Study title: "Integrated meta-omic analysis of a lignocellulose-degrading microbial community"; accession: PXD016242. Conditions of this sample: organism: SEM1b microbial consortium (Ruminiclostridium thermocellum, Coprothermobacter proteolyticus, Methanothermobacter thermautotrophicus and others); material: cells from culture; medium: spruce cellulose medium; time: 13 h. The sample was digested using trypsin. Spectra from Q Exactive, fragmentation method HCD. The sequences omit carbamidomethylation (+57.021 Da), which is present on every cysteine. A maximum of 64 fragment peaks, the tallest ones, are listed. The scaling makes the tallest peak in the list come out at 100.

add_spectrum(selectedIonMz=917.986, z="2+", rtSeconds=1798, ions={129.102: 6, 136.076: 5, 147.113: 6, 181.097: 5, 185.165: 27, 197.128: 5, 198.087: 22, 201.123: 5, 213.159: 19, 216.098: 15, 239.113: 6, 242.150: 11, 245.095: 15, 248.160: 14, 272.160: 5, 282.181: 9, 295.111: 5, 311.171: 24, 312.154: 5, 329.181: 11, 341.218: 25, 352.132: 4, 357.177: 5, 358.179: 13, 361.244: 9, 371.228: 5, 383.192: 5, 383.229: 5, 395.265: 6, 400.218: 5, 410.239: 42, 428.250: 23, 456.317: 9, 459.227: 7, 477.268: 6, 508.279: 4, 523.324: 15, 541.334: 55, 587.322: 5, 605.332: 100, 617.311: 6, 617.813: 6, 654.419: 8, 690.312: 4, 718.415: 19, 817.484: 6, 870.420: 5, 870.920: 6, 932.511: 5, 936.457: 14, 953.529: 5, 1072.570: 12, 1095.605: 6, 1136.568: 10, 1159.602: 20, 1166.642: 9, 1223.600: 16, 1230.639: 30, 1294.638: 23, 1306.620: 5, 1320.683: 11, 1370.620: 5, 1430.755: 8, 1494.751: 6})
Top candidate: VIQSIASGM(+15.99)DVLPM(+15.99)ITK
Assignment confidence: very strong
PTMs: oxidation on M9 and oxidation on M14; Share of listed intensity explained: 81%; From protein: L-threonine 3-dehydrogenase Tdh (tdh, L7VMY8); Position in protein: 355-371; Observed mass: 1833.957 Da; Order not shown by the fragments: V1-I2, G8-M9
What each peak is:
* 129.102 = y1-H2O
* 147.113 = y1
* 185.165 = a2
* 198.087 = int(QS-H2O)
* 201.123 = int(SI)
* 213.159 = b2
* 216.098 = int(QS)
* 242.150 = int(IQ)
* 245.095 = int(PM(+15.99))
* 248.160 = y2
* 272.160 = int(SIA)
* 311.171 = int(IQS-H2O)
* 329.181 = int(IQS)
* 341.218 = b3
* 358.179 = int(LPM(+15.99))
* 361.244 = y3
* 400.218 = int(QSIA)
* 410.239 = b4-H2O
* 428.250 = b4
* 459.227 = int(PM(+15.99)IT)
* 508.279 = y4
* 523.324 = b5-H2O
* 541.334 = b5
* 587.322 = y5-H2O
* 605.332 = y5
* 654.419 = y6-CH4SO
* 718.415 = y6
* 817.484 = y7
* 932.511 = y8
* 1072.570 = y10-CH4SO
* 1136.568 = y10
* 1159.602 = y11-CH4SO
* 1166.642 = b12-CH4SO
* 1223.600 = y11
* 1230.639 = b12
* 1294.638 = y12
* 1430.755 = y14-CH4SO
* 1494.751 = y14